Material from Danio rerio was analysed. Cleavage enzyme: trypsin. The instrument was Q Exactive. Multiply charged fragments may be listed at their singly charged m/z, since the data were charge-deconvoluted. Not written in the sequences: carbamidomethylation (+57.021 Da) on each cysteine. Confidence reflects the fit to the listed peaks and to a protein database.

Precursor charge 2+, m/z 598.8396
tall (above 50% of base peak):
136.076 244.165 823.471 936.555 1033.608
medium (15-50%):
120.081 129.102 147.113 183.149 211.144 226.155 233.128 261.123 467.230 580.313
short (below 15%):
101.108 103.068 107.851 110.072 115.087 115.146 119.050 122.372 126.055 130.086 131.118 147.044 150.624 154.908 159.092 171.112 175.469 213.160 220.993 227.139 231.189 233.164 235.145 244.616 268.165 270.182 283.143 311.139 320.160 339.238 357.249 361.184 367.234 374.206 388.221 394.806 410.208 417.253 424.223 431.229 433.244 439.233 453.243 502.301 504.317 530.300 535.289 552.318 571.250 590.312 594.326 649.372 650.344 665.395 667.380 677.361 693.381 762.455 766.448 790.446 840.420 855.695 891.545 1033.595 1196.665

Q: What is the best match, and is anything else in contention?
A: YPLGVYFLPK
Assignment confidence: very high

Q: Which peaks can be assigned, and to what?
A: Imm-K at 101.11, Imm-F at 120.08, y1-18 at 129.10, y1-17 at 130.09, Imm-Y at 136.08, y1 at 147.11, int LG at 171.11, int PL-28 at 183.15, int PL at 211.14, y2-18 at 226.16, y2-17 at 227.14, a2 at 233.13, y2 at 244.17, b2 at 261.12, int PLG at 268.17, int LGV at 270.18, int YF-28 at 283.14, int YF at 311.14, int GVY at 320.16, y3-18 at 339.24, y3 at 357.25, int PLGV at 367.23, b3 at 374.21, int VYF at 410.21, int YFL at 424.22, b4 at 431.23, int LGVY at 433.24, int GVYF at 467.23, a5 at 502.30, y4 at 504.32, b5 at 530.30, y5 at 667.38, int PLGVYF at 677.36, y6 at 766.45, y7 at 823.47, y8 at 936.56, y9 at 1033.61, precursor at 1196.67

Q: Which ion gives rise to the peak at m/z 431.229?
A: What appears at m/z 431.229 is b4, namely the first 4 residues (YPLG), charge 1+.